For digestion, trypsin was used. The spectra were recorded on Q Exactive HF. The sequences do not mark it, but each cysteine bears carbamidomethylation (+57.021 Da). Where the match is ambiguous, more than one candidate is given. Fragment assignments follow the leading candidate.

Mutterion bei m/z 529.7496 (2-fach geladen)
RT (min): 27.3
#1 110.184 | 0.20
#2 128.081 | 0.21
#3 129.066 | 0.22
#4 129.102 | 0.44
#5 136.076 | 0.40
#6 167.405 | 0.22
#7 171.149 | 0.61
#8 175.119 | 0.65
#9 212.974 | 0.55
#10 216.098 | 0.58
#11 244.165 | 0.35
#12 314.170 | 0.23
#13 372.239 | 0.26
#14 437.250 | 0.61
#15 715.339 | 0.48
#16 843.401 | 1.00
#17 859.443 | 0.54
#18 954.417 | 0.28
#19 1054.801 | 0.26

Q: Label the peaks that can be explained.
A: 136.076 = immonium Y, 175.119 = y1, 216.098 = b2, 437.250 = y3, 715.339 = y5, 843.401 = y6

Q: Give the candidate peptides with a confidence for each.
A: SQQYDYVR [high, 98%]

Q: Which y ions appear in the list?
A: y1, y3, y5 and y6.

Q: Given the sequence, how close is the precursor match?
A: Theory gives m/z 529.7487; the error is then +1.7 ppm.

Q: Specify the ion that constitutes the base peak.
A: The ion at m/z 843.401 is y6, corresponding to the last 6 residues (QYDYVR), charge 1+.